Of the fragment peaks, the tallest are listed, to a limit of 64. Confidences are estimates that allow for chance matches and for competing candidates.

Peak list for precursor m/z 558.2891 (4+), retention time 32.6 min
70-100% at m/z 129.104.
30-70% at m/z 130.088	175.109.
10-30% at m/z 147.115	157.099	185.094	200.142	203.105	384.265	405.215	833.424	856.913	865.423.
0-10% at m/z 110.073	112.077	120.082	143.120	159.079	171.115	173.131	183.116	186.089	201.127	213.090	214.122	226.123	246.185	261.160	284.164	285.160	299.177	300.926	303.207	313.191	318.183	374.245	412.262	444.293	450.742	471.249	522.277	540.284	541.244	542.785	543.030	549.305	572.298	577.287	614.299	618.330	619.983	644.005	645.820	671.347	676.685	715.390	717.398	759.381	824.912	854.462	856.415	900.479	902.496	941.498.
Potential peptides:
1. TTVAKPDLNM[+15.9949]TTSHVNVSGNK	0.99
Modifications: oxidation on M10; Chemical formula: C92H156N28O34S; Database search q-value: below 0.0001; Observed mass: 2229.127 Da; Order not fixed by the main ion series: V3-A4, P6-D7, L8-N9, N16-V17
Fragment matches: y_1 = 147.115, y_2 = 261.160, y_3 = 318.183, y_4 = 405.215, y_6 = 618.330, y_7 = 717.398, y_8 = 854.462, y_9 = 941.498, y_9^2 = 471.249, y_11^2 = 572.298, y_12^2 = 645.820, y_14^2 = 759.381, y_16^2 = 865.423, y_16^3 = 577.287, y_17^3 = 619.983, y_19^3 = 676.685, b_2 = 203.105, y_1-H2O = 129.104, y_1-NH3 = 130.088, y_16-CH4SO^2 = 833.424, y_16-H2O^2 = 856.415, y_16-NH3^2 = 856.913, b_2-H2O = 185.094, b_3-H2O = 284.164, a_2 = 175.109, int(VA-CO) = 143.120, int(VA) = 171.115, int(TV-CO) = 173.131, int(TV-H2O) = 183.116, int(AK) = 200.142, int(TV) = 201.127, int(PD) = 213.090, int(VN) = 214.122, int(VNV) = 313.191, Imm-H = 110.073

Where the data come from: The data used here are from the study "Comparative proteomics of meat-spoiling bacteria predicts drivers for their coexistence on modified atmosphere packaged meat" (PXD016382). Sample conditions: material: bacterial cells; medium: meat simulation medium; time: exponential growth phase. The proteins underwent trypsin digestion. Instrument: Q Exactive HF-X; fragmentation: HCD.